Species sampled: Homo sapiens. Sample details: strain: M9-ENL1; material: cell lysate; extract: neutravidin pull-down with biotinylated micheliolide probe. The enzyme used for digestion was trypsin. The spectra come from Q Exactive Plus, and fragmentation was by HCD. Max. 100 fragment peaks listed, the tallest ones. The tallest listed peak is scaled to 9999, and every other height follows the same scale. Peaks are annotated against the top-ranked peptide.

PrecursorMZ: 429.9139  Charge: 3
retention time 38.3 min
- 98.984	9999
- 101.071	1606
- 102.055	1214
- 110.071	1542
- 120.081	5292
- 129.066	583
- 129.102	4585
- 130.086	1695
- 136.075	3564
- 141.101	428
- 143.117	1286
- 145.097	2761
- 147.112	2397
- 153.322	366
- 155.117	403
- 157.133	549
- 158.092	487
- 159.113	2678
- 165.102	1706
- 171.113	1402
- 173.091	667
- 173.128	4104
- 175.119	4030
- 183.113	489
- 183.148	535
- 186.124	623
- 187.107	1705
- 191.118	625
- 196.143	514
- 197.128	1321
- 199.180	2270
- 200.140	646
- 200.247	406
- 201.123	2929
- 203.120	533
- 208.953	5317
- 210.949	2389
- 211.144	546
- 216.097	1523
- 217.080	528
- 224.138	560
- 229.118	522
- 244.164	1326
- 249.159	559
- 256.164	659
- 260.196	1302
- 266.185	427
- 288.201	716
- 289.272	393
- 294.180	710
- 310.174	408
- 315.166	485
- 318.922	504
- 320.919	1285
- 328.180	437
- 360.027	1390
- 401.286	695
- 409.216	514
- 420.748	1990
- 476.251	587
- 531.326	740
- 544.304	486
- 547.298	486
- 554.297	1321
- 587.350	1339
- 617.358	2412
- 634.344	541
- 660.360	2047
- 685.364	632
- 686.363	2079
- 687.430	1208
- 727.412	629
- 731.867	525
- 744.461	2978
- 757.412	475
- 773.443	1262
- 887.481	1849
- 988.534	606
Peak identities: [(175.119, "y1 +R"), (531.326, "y4 +DLK"), (660.360, "y5 +E"), (773.443, "y6 +L"), (887.481, "y7 +N"), (988.534, "y8 +T"), (544.304, "y9^2 +V"), (201.123, "b2 +LS"), (757.412, "b7"), (158.092, "y1-17"), (200.140, "y3-17^2"), (183.113, "b2-18"), (173.128, "a2"), (102.055, "immonium E")]
Possible sequences:
- LSVTNLEDLKR (0.99)
Molecular formula: C55H98N16O19; Calculated monoisotopic mass: 1286.7194 Da; Precursor mass error: +0.4 ppm; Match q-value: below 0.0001; Protein: Diacylglycerol lipase-beta (DAGLB, Q8NCG7); Species: Homo sapiens